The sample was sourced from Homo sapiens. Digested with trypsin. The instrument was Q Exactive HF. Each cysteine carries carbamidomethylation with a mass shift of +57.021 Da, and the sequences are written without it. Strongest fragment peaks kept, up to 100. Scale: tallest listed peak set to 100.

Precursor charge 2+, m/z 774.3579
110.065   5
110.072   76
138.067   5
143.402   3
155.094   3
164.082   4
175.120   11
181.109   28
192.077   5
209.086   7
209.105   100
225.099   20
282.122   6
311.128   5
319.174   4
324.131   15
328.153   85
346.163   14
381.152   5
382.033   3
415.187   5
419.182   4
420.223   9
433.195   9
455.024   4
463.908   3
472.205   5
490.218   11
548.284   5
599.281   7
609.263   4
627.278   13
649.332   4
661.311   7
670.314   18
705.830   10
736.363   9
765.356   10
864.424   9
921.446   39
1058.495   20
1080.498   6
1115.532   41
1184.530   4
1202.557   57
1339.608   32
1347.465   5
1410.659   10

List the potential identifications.
HAHSGHGQSTQTGSR (secure, 99%)

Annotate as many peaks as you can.
209.105	b2
328.153	b3-18
110.072	Imm-H
1202.557	y12
1115.532	y11
921.446	y9
1339.608	y13
181.109	a2
225.099	int HS
1058.495	y10
670.314	y13^2+
346.163	b3
627.278	b6
490.218	b5
175.120	y1
1410.659	y14
705.830	y14^2+
765.356	precursor-18^2+
736.363	y7
420.223	y4
433.195	b4
864.424	y8
599.281	a6
661.311	y13-18^2+
282.122	int HSG
415.187	b4-18
548.284	y5
472.205	b5-18
419.182	int HSGH
649.332	y6
609.263	b6-18
319.174	y3

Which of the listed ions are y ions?
y1, y3, y4, y5, y6, y7, y8, y9, y10, y11, y12, y13 and y14.